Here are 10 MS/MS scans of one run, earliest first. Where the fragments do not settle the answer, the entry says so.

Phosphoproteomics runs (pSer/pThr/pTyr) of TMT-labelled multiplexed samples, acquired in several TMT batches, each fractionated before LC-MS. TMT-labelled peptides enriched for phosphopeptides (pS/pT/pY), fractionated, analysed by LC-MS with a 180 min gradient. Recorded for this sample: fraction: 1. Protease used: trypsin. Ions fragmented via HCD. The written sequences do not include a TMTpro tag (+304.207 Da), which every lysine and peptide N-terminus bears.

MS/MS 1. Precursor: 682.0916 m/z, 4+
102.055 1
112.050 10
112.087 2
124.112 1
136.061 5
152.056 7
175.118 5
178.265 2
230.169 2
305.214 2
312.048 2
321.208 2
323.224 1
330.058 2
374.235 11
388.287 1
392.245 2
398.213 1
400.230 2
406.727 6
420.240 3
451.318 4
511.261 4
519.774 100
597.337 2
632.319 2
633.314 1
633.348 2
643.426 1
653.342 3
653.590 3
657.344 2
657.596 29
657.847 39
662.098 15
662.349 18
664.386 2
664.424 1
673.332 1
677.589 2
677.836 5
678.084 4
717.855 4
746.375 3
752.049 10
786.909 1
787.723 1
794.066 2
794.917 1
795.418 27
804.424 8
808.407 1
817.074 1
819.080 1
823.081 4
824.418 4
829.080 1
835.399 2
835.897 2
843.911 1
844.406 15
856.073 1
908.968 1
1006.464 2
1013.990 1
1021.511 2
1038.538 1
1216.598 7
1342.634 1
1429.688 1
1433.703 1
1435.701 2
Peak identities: 175.12 y1 +R; 400.23 y3 +PQ; 406.73 y6^2 +QQR; 1038.54 y8 +PE; 519.77 y8^2; 717.86 y12^2; 752.05 y19^3; 844.41 b12^2; 795.42 y6-17; 398.21 y6-17^2; 1021.51 y8-17; 511.26 y8-17^2; 1013.99 y17-17^2; 597.34 b8-98^2; 835.40 b12-18^2; 835.90 b12-17^2; 657.60 precursor-98^4; 677.59 precursor-18^4; 677.84 precursor-17^4; 102.06 imm(E); 112.09 imm(R-17); 305.21 whole tag; 657.85 precursor-98^4 13C; 678.08 precursor-17^4 13C
Potential peptides:
1. S(ph)PITTNHRPSPDPEQQRPQR | outside chance, 30%
2. SPIT(ph)TNHRPSPDPEQQRPQR | outside chance, 25%
3. SPITT(ph)NHRPSPDPEQQRPQR | outside chance, 25%

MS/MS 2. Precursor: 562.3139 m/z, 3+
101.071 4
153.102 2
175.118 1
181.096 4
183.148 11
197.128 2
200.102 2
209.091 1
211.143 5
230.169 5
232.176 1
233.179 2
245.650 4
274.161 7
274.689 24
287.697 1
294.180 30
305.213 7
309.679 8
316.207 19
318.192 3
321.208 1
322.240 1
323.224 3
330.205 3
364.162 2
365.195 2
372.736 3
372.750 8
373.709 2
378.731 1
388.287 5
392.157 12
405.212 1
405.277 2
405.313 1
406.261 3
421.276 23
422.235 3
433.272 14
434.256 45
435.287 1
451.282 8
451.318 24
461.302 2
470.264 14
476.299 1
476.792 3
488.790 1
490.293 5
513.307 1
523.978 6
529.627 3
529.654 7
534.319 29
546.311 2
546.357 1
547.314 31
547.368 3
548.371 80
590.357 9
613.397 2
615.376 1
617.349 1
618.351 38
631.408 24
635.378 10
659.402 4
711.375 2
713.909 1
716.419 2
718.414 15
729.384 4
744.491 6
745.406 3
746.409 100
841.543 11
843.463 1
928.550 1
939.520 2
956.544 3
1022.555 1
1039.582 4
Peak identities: 451.32 y1 +K; 548.37 y2 +P; 274.69 y2^2; 729.38 y3 +T(ph); 365.20 y3^2; 939.52 y5 +PL; 470.26 y5^2; 433.27 b1 +Q; 490.29 b2 +G; 547.31 b3 +G; 618.35 b4 +A; 746.41 b5 +Q; 843.46 b6 +P; 956.54 b7 +L; 631.41 y3-98; 711.38 y3-18; 316.21 y3-98^2; 744.49 y4-98; 372.75 y4-98^2; 841.54 y5-98; 421.28 y5-98^2; 1039.58 b8-98; 405.28 a1; 590.36 a4; 718.41 a5; 928.55 a7; 529.65 precursor-98^3; 183.15 PL-28 internal; 200.10 AQ internal; 211.14 PL internal; 392.16 PLT(ph) internal; 101.07 imm(Q); 305.21 whole tag
Potential peptides:
1. QGGAQPLT(ph)PK | secure, 99%
Stretches of unproven order: none

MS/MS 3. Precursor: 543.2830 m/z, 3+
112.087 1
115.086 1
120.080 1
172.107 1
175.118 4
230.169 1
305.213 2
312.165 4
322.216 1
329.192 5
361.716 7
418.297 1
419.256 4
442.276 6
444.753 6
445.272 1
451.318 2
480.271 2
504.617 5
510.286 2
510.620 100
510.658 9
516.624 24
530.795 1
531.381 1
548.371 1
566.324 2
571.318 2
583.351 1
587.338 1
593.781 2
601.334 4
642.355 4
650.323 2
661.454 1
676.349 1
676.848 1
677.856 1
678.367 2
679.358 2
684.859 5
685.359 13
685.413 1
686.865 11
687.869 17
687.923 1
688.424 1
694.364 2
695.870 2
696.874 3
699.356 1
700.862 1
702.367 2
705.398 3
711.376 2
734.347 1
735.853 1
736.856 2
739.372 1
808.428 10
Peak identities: 175.12 y1 +R; 329.19 y3 +PG; 442.28 y4 +L; 571.32 y5 +E; 642.36 y6 +A; 419.26 b1 +N; 566.32 b2 +F; 361.72 b3^2 +R; 593.78 b7^2; 650.32 b8^2 +L; 312.17 y3-17; 711.38 y7-98; 808.43 y8-98; 705.40 b3-17; 444.75 b5-98^2; 480.27 b6-98^2; 601.33 b8-98^2; 678.37 b10-98^2; 510.62 precursor-98^3; 112.09 imm(R-17); 120.08 imm(F); 305.21 whole tag
Potential peptides:
1. NFRPS(ph)AELPGR | secure, 99%
Stretches of unproven order: P4-S5, P9-G10

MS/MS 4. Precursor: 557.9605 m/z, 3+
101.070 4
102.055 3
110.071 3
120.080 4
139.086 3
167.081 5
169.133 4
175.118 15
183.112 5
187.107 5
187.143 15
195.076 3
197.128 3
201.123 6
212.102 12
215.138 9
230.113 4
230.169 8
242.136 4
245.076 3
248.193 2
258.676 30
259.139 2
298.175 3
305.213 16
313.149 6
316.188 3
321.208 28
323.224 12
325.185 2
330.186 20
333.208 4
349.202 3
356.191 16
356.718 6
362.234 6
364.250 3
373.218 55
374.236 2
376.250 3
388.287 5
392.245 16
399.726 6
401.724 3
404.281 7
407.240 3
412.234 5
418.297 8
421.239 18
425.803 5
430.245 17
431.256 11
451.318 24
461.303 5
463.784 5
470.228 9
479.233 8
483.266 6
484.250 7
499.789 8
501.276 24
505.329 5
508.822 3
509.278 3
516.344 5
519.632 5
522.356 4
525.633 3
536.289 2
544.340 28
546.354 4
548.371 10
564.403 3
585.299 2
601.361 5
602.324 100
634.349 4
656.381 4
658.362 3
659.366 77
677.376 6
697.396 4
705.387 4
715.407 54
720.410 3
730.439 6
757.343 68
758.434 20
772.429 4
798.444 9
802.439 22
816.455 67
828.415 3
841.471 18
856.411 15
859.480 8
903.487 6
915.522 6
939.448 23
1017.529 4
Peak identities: 175.12 y1 +R; 373.22 y3 +PT; 501.28 y4 +Q; 602.32 y5 +T; 715.41 y6 +L; 816.46 y7 +T; 915.52 y8 +V; 362.23 b1 +G; 757.34 b4 +S(ph)LD; 856.41 b5 +V; 259.14 y2-17; 356.19 y3-17; 483.27 y4-18; 484.25 y4-17; 242.14 y4-18^2; 585.30 y5-17; 697.40 y6-18; 349.20 y6-18^2; 798.44 y7-18; 399.73 y7-18^2; 431.26 b2-98; 544.34 b3-98; 659.37 b4-98; 758.43 b5-98; 859.48 b6-98; 939.45 b6-18; 828.42 a5; 183.11 VT-18 internal; 187.14 TL-28 internal; 197.13 TL-18 internal; 201.12 VT internal; 212.10 TQ-18 internal; 215.14 TL internal; 230.11 TQ internal; 298.18 TLT-18 internal; 316.19 TLT internal; 101.07 imm(Q); 305.21 whole tag
Potential peptides:
1. GS(ph)LDVTLTQPTR | secure, 98%
Stretches of unproven order: S2-D4, P10-T11

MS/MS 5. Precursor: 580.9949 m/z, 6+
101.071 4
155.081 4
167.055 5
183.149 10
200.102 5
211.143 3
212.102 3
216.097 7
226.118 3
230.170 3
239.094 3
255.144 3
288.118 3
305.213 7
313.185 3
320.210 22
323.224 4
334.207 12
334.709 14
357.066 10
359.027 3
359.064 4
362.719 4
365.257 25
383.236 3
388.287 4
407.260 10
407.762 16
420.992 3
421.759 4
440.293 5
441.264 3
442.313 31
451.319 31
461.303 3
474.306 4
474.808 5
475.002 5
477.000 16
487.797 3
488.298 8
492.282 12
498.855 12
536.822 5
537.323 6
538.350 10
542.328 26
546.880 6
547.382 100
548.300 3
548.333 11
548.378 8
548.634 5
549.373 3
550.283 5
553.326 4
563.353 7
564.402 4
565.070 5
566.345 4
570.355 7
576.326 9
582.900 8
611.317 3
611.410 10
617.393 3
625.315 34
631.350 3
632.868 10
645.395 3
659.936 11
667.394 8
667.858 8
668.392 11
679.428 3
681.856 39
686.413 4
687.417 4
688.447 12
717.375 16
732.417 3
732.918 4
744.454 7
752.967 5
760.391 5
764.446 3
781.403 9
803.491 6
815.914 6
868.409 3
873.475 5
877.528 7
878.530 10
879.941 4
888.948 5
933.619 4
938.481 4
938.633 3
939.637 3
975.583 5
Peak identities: 451.32 y1 +K; 442.31 y2^2 +K; 498.86 y3^2 +I; 547.38 y4^2 +P; 365.26 y4^3; 582.90 y5^2 +A; 611.41 y6^2 +G; 659.94 y7^2 +P; 440.29 y7^3; 688.45 y8^2 +G; 752.97 y9^2 +E; 803.49 y10^2 +T; 645.40 b3 +SPR; 625.32 b9^2; 681.86 b10^2 +I; 717.38 b11^2 +A; 781.40 b12^2 +Q; 888.95 b14^2 +SQ; 938.48 b15^2 +V; 744.45 y9-17^2; 492.28 b7-98^2; 576.33 b9-98^2; 632.87 b10-98^2; 668.39 b11-98^2; 732.42 b12-98^2; 815.91 b13-18^2; 879.94 b14-18^2; 461.30 a2; 155.08 GP internal; 183.15 PI-28 internal; 200.10 AQ internal; 211.14 PI internal; 212.10 GPG internal; 216.10 QS internal; 226.12 PGA internal; 288.12 TEG internal; 313.19 IAQ internal; 101.07 imm(Q); 305.21 whole tag; 732.92 b12-98^2 13C
Potential peptides:
1. SPRPTS(ph)APAIAQSQVTEGPGAPIKK | favoured, 70%
2. SPRPT(ph)SAPAIAQSQVTEGPGAPIKK | outside chance, 20%
3. S(ph)PRPTSAPAIAQSQVTEGPGAPIKK | outside chance, 5%

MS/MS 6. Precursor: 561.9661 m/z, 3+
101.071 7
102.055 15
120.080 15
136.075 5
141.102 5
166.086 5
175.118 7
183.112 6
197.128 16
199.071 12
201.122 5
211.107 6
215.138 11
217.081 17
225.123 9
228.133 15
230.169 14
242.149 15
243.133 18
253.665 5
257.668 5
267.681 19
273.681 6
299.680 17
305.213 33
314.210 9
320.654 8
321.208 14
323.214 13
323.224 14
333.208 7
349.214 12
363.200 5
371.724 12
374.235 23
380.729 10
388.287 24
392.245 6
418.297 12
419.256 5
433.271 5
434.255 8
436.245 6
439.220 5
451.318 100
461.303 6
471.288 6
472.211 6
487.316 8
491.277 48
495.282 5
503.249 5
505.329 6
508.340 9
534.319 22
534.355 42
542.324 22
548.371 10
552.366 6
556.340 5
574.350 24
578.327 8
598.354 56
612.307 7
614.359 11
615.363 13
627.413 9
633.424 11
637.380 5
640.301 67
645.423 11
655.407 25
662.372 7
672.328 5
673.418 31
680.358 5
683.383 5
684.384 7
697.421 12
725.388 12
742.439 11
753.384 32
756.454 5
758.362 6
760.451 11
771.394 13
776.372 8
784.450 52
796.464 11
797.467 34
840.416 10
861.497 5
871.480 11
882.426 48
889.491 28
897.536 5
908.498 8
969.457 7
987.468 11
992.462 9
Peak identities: 451.32 y1 +K; 598.35 y2 +M(ox); 299.68 y2^2; 697.42 y3 +V; 349.21 y3^2; 418.30 b1 +I; 505.33 b2 +S; 672.33 b3 +S(ph); 771.39 b4 +V; 987.47 b6 +SE; 534.36 y2-64; 267.68 y2-64^2; 633.42 y3-64; 487.32 b2-18; 574.35 b3-98; 673.42 b4-98; 753.38 b4-18; 760.45 b5-98; 840.42 b5-18; 889.49 b6-98; 969.46 b6-18; 102.06 imm(E); 305.21 whole tag
Potential peptides:
1. ISS(ph)VSEVM(ox)K | favoured, 65%
2. IS(ph)SVSEVM(ox)K | outside chance, 35%

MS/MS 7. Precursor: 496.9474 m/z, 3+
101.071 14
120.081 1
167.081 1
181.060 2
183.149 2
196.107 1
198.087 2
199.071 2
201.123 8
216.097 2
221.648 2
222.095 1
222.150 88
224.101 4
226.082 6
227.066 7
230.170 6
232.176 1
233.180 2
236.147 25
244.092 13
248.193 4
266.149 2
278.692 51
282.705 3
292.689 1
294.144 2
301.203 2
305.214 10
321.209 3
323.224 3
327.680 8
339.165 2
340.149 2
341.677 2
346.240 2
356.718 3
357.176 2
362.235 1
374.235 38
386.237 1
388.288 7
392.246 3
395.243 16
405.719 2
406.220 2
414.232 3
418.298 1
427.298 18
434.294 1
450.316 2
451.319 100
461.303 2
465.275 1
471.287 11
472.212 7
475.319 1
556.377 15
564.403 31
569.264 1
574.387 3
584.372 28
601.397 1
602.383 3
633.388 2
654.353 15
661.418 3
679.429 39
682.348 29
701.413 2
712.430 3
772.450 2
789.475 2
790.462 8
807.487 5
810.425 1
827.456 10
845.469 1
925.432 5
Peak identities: 451.32 y1 +K; 564.40 y2 +L; 282.71 y2^2; 679.43 y3 +D; 807.49 y4 +Q; 472.21 b1 +S(ph); 569.26 b2 +P; 682.35 b3 +L; 925.43 b5 +QD; 434.29 y1-17; 661.42 y3-18; 789.48 y4-18; 790.46 y4-17; 395.24 y4-18^2; 471.29 b2-98; 584.37 b3-98; 712.43 b4-98; 827.46 b5-98; 654.35 a3; 216.10 QD-28 internal; 244.09 QD internal; 357.18 LQD internal; 101.07 imm(Q); 305.21 whole tag
Potential peptides:
1. S(ph)PLQDLK | secure, 99%
Stretches of unproven order: none

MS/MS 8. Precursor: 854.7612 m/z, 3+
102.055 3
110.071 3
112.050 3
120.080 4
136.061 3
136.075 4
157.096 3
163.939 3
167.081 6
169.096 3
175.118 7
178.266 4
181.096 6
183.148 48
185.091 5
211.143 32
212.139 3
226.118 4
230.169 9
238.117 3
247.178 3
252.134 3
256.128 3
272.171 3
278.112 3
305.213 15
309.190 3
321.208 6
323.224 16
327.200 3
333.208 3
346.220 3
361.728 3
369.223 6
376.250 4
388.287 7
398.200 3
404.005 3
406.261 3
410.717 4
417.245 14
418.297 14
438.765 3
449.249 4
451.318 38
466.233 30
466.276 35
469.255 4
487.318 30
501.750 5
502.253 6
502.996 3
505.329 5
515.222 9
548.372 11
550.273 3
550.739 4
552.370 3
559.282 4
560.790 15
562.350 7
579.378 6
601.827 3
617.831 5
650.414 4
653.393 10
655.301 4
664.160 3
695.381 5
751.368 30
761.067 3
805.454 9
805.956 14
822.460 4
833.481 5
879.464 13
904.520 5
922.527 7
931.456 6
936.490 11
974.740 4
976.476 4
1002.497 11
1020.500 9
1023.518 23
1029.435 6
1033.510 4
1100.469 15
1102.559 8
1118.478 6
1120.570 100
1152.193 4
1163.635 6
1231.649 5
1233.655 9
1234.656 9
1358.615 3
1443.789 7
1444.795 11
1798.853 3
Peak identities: 175.12 y1 +R; 272.17 y2 +P; 369.22 y3 +P; 466.28 y4 +P; 695.38 y6 +TQ; 879.46 y8 +PS; 936.49 y9 +G; 1023.52 y10 +S; 1120.57 y11 +P; 560.79 y11^2; 1233.66 y12 +L; 1443.79 y14 +PI; 418.30 b1 +L; 1118.48 b7; 449.25 y4-17; 1102.56 y11-18; 931.46 y18-18^2; 487.32 b2-98; 751.37 b4-98; 1029.44 b6-18; 1020.50 b7-98; 1100.47 b7-18; 157.10 PS-28 internal; 167.08 PS-18 internal; 169.10 AP internal; 183.15 PI-28 internal; 185.09 PS internal; 211.14 PI internal; 226.12 QP internal; 305.21 whole tag; 1234.66 y12 13C; 1444.80 y14 13C
Potential peptides:
1. LS(ph)PS(ph)PTAPILPSGPSTQPPPR picked at isotope +1 | secure, 99%
Stretches of unproven order: S2-A7, P8-I9, P14-S15, T16-Q17

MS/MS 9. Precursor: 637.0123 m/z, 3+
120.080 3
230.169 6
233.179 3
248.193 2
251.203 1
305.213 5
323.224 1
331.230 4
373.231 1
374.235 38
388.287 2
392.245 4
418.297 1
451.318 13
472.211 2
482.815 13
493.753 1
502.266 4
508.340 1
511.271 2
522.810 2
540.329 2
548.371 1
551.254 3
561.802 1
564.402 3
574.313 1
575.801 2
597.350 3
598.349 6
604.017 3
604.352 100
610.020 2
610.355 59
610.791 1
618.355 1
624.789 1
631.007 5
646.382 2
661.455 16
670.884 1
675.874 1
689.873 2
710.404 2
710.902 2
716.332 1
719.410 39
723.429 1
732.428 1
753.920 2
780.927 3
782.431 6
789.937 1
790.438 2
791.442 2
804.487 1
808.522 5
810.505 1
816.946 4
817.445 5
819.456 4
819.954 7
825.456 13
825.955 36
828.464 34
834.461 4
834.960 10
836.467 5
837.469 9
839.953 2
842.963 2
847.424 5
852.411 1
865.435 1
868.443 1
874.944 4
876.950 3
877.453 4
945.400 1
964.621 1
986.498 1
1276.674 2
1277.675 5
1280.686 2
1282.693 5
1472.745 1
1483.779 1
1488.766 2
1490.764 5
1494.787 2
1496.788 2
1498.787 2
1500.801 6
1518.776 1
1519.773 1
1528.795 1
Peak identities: 451.32 y1 +K; 564.40 y2 +L; 661.46 y3 +P; 331.23 y3^2; 808.52 y4 +F; 964.62 y5 +R; 482.82 y5^2; 540.33 y6^2 +D; 597.35 y7^2 +N; 670.88 y8^2 +F; 719.41 y9^2 +P; 472.21 b1 +S(ph); 716.33 b3 +PF; 945.40 b5 +ND; 551.25 b6^2 +R; 624.79 b7^2 +F; 710.40 y9-18^2; 710.90 y9-17^2; 618.36 b3-98; 847.42 b5-98; 502.27 b6-98^2; 575.80 b7-98^2; 604.35 precursor-98^3; 631.01 precursor-18^3; 120.08 imm(F); 305.21 whole tag
Potential peptides:
1. S(ph)PFNDRFPLK | secure, 99%
Stretches of unproven order: none

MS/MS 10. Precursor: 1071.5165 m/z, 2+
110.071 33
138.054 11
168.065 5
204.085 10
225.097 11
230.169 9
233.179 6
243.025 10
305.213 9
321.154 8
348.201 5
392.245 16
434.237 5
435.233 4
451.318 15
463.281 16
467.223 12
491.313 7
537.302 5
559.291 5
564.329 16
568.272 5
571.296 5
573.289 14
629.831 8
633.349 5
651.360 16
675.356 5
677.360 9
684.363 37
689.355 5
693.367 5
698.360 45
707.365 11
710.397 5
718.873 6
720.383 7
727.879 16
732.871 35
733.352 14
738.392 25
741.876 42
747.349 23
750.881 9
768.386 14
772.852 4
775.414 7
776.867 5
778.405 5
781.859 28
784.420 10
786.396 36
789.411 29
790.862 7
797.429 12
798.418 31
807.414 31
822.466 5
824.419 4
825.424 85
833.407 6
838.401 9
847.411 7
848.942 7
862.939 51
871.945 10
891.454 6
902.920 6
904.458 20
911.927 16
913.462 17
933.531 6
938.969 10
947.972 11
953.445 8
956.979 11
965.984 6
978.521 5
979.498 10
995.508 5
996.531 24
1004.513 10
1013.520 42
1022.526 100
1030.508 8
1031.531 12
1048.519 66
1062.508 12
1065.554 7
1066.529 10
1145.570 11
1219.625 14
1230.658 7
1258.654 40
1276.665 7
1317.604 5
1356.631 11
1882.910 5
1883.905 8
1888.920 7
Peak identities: 786.40 y7; 996.53 y9 +PL; 1317.60 y12 +PGS(ph); 392.25 b1 +S; 463.28 b2 +A; 564.33 b3 +T; 651.36 b4 +S; 738.39 b5 +S; 825.42 b6 +S; 979.50 b8 +PG; 1356.63 b11 +S(ph)PL; 747.35 b12^2 +H; 790.86 b13^2 +S; 847.41 b14^2 +L; 911.93 b15^2 +E; 768.39 y7-18; 978.52 y9-18; 1065.55 y10-98; 1219.63 y12-98; 633.35 b4-18; 720.38 b5-18; 807.41 b6-18; 904.46 b7-18; 1048.52 b9-98; 1145.57 b10-98; 1258.65 b11-98; 698.36 b12-98^2; 741.88 b13-98^2; 781.86 b13-18^2; 798.42 b14-98^2; 838.40 b14-18^2; 862.94 b15-98^2; 902.92 b15-18^2; 913.46 b16-98^2; 953.45 b16-18^2; 956.98 b17-98^2; 710.40 a5; 797.43 a6; 1022.53 precursor-98^2; 1062.51 precursor-18^2; 225.10 HS internal; 348.20 PLH internal; 435.23 PLHS internal; 467.22 HSLE internal; 677.36 PLHSLE internal; 110.07 imm(H); 305.21 whole tag
Potential peptides:
1. SATSSSPGS(ph)PLHSLETSL | favoured, 65%
2. SATSSSPGS(ph)PIHSLETSL | outside chance, 35%